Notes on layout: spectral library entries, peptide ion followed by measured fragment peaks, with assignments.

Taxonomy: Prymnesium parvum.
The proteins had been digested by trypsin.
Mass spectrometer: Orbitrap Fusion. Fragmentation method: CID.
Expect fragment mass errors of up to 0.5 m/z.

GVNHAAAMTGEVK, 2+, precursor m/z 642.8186
peak(246.22, 13) <y2>
peak(357.28, 8) <y3-H2O>
peak(395.34, 10)
peak(421.02, 25)
peak(431.16, 11)
peak(439.12, 9)
peak(442.71, 10)
peak(453.21, 9)
peak(479.26, 26) <b5>
peak(485.40, 22)
peak(496.23, 9)
peak(499.98, 10)
peak(501.42, 12)
peak(506.29, 15)
peak(507.85, 12) <y10++>
peak(510.25, 9)
peak(532.95, 14)
peak(539.04, 10)
peak(556.37, 15)
peak(561.15, 16)
peak(564.72, 10)
peak(578.40, 10)
peak(583.70, 9)
peak(588.22, 8)
peak(589.21, 10)
peak(589.71, 14)
peak(593.26, 19)
peak(594.66, 10)
peak(598.33, 29)
peak(608.34, 9)
peak(610.43, 11)
peak(611.65, 13)
peak(612.48, 13)
peak(613.32, 10)
peak(614.26, 10)
peak(615.35, 35)
peak(616.95, 13)
peak(623.53, 11)
peak(624.37, 100)
peak(625.09, 19)
peak(625.40, 26)
peak(625.82, 9)
peak(627.33, 14)
peak(630.55, 16)
peak(632.41, 12)
peak(633.26, 14)
peak(633.70, 57) <prec-H2O++>
peak(634.52, 14)
peak(664.39, 10) <y6>
peak(668.06, 11)
peak(670.07, 12)
peak(728.43, 11)
peak(752.52, 10) <b8>
peak(799.48, 9)
peak(802.16, 9)
peak(806.36, 31) <y8>
peak(806.74, 15)
peak(863.29, 9)
peak(877.32, 13) <y9>
peak(877.67, 16)
peak(954.44, 9)
peak(989.61, 13)
peak(1014.49, 20) <y10>
peak(1039.62, 26) <b11>
Probability: 99%

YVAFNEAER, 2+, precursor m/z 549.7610
peak(187.08, 5)
peak(215.09, 5)
peak(221.11, 19)
peak(235.10, 53) <a2>
peak(236.16, 4)
peak(260.19, 4)
peak(262.19, 4)
peak(263.17, 45) <b2>
peak(264.16, 6)
peak(264.98, 4)
peak(279.08, 4)
peak(295.07, 5)
peak(304.15, 3) <y2>
peak(313.32, 4)
peak(323.17, 4)
peak(333.11, 3)
peak(334.19, 12) <b3>
peak(369.13, 10)
peak(375.17, 3) <y3>
peak(410.38, 3)
peak(436.15, 3)
peak(443.24, 3)
peak(448.75, 6)
peak(453.22, 7)
peak(459.23, 6)
peak(477.88, 4)
peak(481.28, 6) <b4>
peak(486.19, 7) <y4-H2O>
peak(498.46, 5)
peak(502.28, 3)
peak(504.25, 3) <y4>
peak(514.14, 4)
peak(515.94, 3)
peak(517.75, 10)
peak(518.24, 7)
peak(520.26, 6)
peak(526.09, 3)
peak(527.04, 4)
peak(531.95, 12)
peak(532.35, 13)
peak(532.76, 3)
peak(533.17, 12)
peak(540.74, 10)
peak(541.19, 31) <prec-H2O++>
peak(541.71, 9)
peak(542.42, 3)
peak(544.09, 16)
peak(578.15, 3)
peak(588.39, 4)
peak(595.30, 4) <b5>
peak(618.30, 14) <y5>
peak(667.33, 3)
peak(687.34, 7)
peak(717.90, 18)
peak(765.41, 16) <y6>
peak(766.22, 8) <y6 isotope>
peak(786.43, 5)
peak(806.62, 5)
peak(826.43, 3)
peak(836.44, 100) <y7>
peak(837.38, 45) <y7 isotope>
peak(838.45, 4)
peak(838.95, 5)
peak(925.41, 3)
Probability: 99%

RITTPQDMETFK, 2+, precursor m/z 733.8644
peak(244.26, 10)
peak(245.25, 10)
peak(246.11, 7)
peak(256.14, 10)
peak(264.13, 7)
peak(277.23, 6) <y2-NH3>
peak(283.86, 8)
peak(294.08, 6) <y2>
peak(302.10, 24)
peak(325.32, 9)
peak(343.26, 100) <a3>
peak(373.13, 43)
peak(376.31, 12)
peak(377.28, 12)
peak(391.09, 23)
peak(414.26, 14)
peak(467.78, 8)
peak(468.13, 8)
peak(488.27, 22)
peak(489.30, 7)
peak(496.20, 6)
peak(501.24, 8)
peak(514.27, 7)
peak(515.15, 7)
peak(547.92, 6)
peak(548.38, 19)
peak(548.86, 12) <y9++>
peak(559.41, 6)
peak(579.19, 6)
peak(603.25, 11)
peak(605.65, 9)
peak(646.30, 6)
peak(655.25, 16) <y5>
peak(655.69, 6)
peak(676.78, 8)
peak(683.28, 8)
peak(697.64, 6)
peak(698.42, 11)
peak(698.81, 9)
peak(706.81, 9)
peak(711.83, 9)
peak(715.42, 38)
peak(715.90, 8)
peak(716.32, 8)
peak(724.35, 27)
peak(724.87, 48) <prec-H2O++>
peak(725.41, 6)
peak(801.26, 6)
peak(812.48, 30) <b7>
peak(820.42, 6)
peak(829.43, 7)
peak(850.46, 6)
peak(851.63, 7)
peak(892.34, 8)
peak(933.27, 12)
peak(933.61, 15)
peak(934.47, 22)
peak(935.45, 10)
peak(962.33, 6)
peak(995.54, 6) <y8>
peak(1072.41, 17) <b9>
peak(1095.33, 12)
peak(1095.64, 7)
peak(1096.51, 6)
Probability: 99%